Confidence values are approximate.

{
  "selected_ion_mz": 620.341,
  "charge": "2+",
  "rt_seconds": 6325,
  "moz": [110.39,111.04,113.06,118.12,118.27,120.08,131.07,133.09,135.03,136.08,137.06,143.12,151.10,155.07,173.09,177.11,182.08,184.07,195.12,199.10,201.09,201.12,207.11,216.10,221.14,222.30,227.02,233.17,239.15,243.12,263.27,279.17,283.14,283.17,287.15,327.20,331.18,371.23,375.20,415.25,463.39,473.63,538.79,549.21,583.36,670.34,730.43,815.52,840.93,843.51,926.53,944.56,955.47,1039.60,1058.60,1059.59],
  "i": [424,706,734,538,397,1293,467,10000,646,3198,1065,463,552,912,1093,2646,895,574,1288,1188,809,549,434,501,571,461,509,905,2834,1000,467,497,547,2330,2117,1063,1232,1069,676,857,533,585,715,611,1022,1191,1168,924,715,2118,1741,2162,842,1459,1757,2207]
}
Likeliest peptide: AEIIRFLTNY
Confidence in the match: 99%
Formula: C58H90N14O16
Calculated monoisotopic mass: 1238.6659 Da
Intensity explained: 30%
Bond coverage: 6 of 9
Source protein: Nck-associated protein 1-like (NCKAP1L, P55160)
Species: Homo sapiens
Order not shown by the fragments: A1-E2, I3-R5
Fragment assignments: 120.08: imm F | 136.08: imm Y | 173.09: a2 | 182.08: y1 | 201.09: b2 | 283.17: b5-H2O++ | 583.36: b5 | 730.43: b6 | 815.52: a7 | 843.51: b7 | 944.56: b8 | 1039.60: y8 | 1058.60: b9

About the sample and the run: This sample is of Homo sapiens origin. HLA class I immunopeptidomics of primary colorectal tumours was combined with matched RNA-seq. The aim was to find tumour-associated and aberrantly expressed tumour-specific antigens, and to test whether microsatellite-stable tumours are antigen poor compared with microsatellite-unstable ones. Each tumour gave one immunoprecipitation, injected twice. Sample conditions: material: primary tumor tissue (rectum); clinical group: rectum adenocarcinoma; extract: HLA class I peptides (W6/32 immunoprecipitation). Digestion: none; peptides measured without protease treatment. Spectra were acquired on Orbitrap Ascend.